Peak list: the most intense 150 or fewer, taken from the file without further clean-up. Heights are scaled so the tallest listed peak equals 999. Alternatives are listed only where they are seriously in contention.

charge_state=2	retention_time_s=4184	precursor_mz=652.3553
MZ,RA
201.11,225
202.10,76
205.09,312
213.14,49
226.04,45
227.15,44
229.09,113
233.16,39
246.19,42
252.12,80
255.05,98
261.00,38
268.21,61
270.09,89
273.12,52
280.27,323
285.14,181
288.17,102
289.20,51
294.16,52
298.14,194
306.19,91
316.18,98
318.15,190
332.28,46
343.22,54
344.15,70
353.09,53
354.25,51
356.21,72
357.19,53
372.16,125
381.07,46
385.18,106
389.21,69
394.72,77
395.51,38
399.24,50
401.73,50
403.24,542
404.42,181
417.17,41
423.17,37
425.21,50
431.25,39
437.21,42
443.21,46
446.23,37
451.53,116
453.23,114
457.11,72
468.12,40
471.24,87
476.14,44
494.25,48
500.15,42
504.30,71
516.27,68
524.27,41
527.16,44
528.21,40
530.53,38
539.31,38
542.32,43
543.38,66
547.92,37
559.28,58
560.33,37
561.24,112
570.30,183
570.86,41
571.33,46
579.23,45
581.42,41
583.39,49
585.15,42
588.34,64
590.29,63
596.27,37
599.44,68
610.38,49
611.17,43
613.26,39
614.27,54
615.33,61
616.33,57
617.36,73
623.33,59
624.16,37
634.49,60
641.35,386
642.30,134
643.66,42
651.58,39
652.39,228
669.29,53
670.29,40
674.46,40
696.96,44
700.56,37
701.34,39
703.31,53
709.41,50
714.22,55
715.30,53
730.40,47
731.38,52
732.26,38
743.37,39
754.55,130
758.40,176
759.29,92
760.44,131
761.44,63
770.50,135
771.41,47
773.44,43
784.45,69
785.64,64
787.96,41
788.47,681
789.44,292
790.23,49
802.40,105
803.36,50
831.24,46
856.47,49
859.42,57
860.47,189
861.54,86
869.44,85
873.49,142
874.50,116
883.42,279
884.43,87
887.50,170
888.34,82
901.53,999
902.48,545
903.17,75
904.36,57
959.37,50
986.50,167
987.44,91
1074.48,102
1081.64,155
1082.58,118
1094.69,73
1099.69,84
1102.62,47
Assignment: FHSVVAFLPTVS
Estimated confidence: very high, 99%
Chemical formula: C63H94N14O16
Calculated monoisotopic mass: 1302.6972 Da
Observed mass: 1302.696 Da
Specificity: one end was not made by the enzyme
Matched peaks:
205.09: y2
306.19: y3
403.24: y4
516.27: y5
285.14: b2
372.16: b3
471.24: b4
570.30: b5
641.35: b6
788.47: b7
901.53: b8
1099.69: b10
288.17: y3-H2O
385.18: y4-H2O
453.23: b4-H2O
623.33: b6-H2O
770.50: b7-H2O
883.42: b8-H2O
1081.64: b10-H2O
344.15: a3
443.21: a4
542.32: a5
760.44: a7
873.49: a8
404.42: y4 isotope
642.30: b6 isotope
771.41: b7-H2O isotope
789.44: b7 isotope
884.43: b8-H2O isotope
902.48: b8 isotope
1082.58: b10-H2O isotope

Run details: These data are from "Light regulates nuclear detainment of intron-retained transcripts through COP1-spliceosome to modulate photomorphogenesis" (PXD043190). This one is from Arabidopsis thaliana. Conditions of this sample: genotype: DCS6 overexpression (YFP tag); treatment: immunoprecipitation bait DCS6 (YFP tag). Enzyme: trypsin. Spectra were acquired by HCD fragmentation; the instrument was Orbitrap Fusion. Fragment masses are of low resolution, good to about 0.5 m/z.